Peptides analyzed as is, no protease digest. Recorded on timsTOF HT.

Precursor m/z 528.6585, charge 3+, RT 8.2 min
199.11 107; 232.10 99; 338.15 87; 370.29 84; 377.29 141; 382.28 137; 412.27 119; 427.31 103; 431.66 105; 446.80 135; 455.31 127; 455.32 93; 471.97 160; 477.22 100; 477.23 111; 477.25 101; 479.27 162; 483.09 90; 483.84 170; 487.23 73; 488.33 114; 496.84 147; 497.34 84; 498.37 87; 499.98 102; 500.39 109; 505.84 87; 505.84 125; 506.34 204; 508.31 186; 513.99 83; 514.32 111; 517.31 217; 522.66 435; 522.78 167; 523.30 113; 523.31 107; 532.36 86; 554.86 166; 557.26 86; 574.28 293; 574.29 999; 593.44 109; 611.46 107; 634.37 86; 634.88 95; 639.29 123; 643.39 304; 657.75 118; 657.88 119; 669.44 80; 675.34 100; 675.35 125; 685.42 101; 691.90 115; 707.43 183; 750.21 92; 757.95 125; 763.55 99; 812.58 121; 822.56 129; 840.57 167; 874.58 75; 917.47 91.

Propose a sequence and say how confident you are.
* AVKKIKLQTPASGRS (99%)

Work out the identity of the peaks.
574.29 = y6, 522.66 = p-18^3+, 643.39 = y12^2+, 707.43 = y13^2+, 522.78 = y10^2+, 496.84 = b9-18^2+, 382.28 = b7-18^2+, 446.80 = b8-17^2+, 427.31 = b4, 477.25 = y5, 675.34 = y7, 763.55 = b7-18, 634.88 = y12-17^2+, 455.32 = b8^2+, 505.84 = b9^2+, 634.37 = y12-18^2+, 497.34 = b9-17^2+

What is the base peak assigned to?
The peak at m/z 574.29 is assigned to y6, which represents the last 6 residues (PASGRS), charge 1+.